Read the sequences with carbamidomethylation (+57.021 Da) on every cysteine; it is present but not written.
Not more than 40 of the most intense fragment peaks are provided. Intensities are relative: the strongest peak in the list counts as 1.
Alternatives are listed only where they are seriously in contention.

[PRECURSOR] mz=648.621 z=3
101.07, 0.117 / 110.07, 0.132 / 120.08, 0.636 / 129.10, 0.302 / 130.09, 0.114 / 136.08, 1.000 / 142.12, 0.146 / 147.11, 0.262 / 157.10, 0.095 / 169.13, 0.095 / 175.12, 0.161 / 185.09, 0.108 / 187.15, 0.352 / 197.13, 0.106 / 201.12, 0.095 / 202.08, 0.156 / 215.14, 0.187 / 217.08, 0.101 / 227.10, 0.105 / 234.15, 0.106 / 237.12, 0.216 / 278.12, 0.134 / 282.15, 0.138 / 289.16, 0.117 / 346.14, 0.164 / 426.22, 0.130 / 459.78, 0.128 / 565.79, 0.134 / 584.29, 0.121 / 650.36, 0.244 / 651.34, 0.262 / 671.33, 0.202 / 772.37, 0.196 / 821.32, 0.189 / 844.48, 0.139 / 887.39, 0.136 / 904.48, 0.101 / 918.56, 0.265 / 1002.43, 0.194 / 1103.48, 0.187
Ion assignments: y1 +R (175.12); y2 +N (289.16); y3 +H (426.22); y5 +SA (584.29); y6 +S (671.33); y7 +T (772.37); y9 +DD (1002.43); y10 +T (1103.48); b2 +LT (215.14); b2-H2O (197.13); a2 (187.15); int NS (202.08); int TD (217.08); int YN (278.12); immonium H (110.07); immonium F (120.08); immonium Y (136.08)
Suggested sequence: LTYNSDFTDDTSSAHNR
Confidence in the match: 99%
Could also be: none close
Elemental formula: C80H118N24O33
Calculated monoisotopic mass: 1942.8293 Da
Bonds covered: 9 of 16
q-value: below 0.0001
Taxon: Candida albicans
Precursor neutral mass: 1942.841 Da
Stretches of unproven order: L1-T2, Y3-F7, S13-A14

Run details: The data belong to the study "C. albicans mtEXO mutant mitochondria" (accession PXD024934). Species: Candida albicans. Experimental condition: material: isolated mitochondria; extract: FASP trypsin digest. The protease here was trypsin. The instrument was LTQ Orbitrap Elite, and the fragmentation method was HCD.